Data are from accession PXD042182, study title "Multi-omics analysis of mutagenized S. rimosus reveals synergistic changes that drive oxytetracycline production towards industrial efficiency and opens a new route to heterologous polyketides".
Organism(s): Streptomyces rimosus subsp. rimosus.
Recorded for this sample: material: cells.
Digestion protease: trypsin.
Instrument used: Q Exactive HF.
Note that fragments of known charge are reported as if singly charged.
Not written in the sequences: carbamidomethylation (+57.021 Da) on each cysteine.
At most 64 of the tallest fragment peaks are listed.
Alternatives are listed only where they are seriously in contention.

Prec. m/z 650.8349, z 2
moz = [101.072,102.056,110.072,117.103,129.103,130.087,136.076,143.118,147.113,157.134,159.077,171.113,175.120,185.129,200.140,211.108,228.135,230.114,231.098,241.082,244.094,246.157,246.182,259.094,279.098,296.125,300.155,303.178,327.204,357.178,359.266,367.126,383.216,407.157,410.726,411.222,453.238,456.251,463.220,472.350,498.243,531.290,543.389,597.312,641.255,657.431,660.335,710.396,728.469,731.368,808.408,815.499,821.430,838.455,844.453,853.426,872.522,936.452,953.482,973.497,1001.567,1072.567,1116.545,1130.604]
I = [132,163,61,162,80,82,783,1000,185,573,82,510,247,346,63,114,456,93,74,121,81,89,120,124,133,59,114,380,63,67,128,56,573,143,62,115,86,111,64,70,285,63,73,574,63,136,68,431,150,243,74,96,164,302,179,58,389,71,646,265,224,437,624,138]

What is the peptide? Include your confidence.
#1 ALYDQIVDHAR [0.99]

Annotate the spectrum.
Imm-Q at 101.072; Imm-H at 110.072; Imm-Y at 136.076; a2 at 157.134; y1 at 175.120; b2 at 185.129; internal DQ at 244.094; y2 at 246.157; internal YD at 279.098; internal DQI at 357.178; y3 at 383.216; internal YDQ at 407.157; y7-H2O++ at 410.726; y7-NH3++ at 411.222; b4 at 463.220; y4 at 498.243; y5 at 597.312; y6 at 710.396; y7-NH3 at 821.430; y7 at 838.455; y8-NH3 at 936.452; y8 at 953.482; y9 at 1116.545